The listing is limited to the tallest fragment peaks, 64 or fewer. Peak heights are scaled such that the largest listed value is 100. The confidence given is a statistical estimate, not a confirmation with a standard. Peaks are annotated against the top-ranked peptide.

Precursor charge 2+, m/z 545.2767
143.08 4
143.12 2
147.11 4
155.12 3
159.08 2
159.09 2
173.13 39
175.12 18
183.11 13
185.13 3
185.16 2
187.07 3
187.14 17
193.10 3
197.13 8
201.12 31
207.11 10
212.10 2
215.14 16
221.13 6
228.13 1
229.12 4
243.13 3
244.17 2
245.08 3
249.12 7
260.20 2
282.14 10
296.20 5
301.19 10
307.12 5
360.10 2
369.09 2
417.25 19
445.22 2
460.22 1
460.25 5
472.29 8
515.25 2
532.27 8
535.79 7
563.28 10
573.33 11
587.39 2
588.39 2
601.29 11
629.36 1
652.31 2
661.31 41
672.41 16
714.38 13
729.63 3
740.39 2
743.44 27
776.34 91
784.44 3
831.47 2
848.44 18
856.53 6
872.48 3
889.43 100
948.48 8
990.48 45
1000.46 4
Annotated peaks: 175.12 (y1 +R) | 417.25 (y3 +LE) | 532.27 (y4 +D) | 661.31 (y5 +E) | 776.34 (y6 +D) | 889.43 (y7 +L) | 445.22 (y7^2+) | 990.48 (y8 +T) | 201.12 (b2 +VT) | 515.25 (y4-17) | 183.11 (b2-18) | 296.20 (b3-18) | 173.13 (a2) | 187.14 (internal-TL-28) | 197.13 (internal-TL-18) | 215.14 (internal-TL) | 229.12 (internal-LD) | 243.13 (internal-LE) | 245.08 (internal-DE) | 360.10 (internal-DED)
Best hit: VTLDEDLER
ID confidence: very high, 99%
Calculated mass: 1088.5350 Da; Error: +3.6 ppm; Bonds covered: 7 of 8; Taxon: Mus musculus; Residues whose order the peaks leave open: L7-E8

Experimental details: Origin (species): Mus musculus. Recorded for this sample: material: RNA pull-down eluate from differentiated neuronal cell lysate; extract: desthiobiotinylated RNA affinity purification. For digestion, trypsin was used. Instrument used: Q Exactive HF. Charge deconvolution was applied to those fragments whose charge was readable.